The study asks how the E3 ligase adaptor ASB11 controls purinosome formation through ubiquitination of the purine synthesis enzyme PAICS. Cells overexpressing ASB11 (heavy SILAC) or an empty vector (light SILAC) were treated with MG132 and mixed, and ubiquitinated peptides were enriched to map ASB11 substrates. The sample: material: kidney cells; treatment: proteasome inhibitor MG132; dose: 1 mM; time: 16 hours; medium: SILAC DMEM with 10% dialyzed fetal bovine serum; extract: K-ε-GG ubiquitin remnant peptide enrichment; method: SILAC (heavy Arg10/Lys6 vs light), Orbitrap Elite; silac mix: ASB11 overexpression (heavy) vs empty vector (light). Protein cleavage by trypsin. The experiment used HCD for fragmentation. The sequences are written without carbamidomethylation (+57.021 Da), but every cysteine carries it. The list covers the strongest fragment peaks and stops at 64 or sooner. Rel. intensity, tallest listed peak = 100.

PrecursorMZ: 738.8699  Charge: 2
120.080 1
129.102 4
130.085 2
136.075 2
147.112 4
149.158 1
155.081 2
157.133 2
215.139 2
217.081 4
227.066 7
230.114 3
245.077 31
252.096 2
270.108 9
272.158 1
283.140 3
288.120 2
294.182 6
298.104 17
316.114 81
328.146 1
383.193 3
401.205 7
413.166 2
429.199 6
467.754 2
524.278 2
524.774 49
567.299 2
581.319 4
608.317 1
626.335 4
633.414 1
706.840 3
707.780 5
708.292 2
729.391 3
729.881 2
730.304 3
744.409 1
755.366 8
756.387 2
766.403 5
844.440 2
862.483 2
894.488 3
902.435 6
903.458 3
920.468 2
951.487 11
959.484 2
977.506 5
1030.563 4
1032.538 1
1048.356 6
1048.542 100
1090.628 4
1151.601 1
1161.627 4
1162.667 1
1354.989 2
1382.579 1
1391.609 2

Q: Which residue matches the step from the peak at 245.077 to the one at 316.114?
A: Peak-to-peak difference 71.037; matches alanine (A), residue mass 71.037.

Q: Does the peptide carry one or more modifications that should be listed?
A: Yes. Modification(s): a diglycine remnant of ubiquitin on K8.

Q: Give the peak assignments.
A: 147.11 (y1 +K) | 294.18 (y2 +F) | 524.28 (y4 +TE) | 766.40 (y5 +K[GG]) | 951.49 (y7 +GQ) | 1048.54 (y8 +P) | 524.77 (y8^2) | 1161.63 (y9 +L) | 581.32 (y9^2) | 245.08 (b2 +ED) | 316.11 (b3 +A) | 429.20 (b4 +L) | 129.10 (y1-H2O) | 130.09 (y1-NH3) | 608.32 (y10-NH3^2) | 227.07 (b2-H2O) | 298.10 (b3-H2O) | 217.08 (a2) | 288.12 (a3) | 401.21 (a4) | 155.08 (int. PG) | 283.14 (int. PGQ) | 626.34 (int. PGQK[GG]T) | 755.37 (int. PGQK[GG]TE) | 120.08 (immonium F)

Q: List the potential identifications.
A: EDALPGQK[GG]TEFK
Chance of being right: 0.99
Could also be: nothing close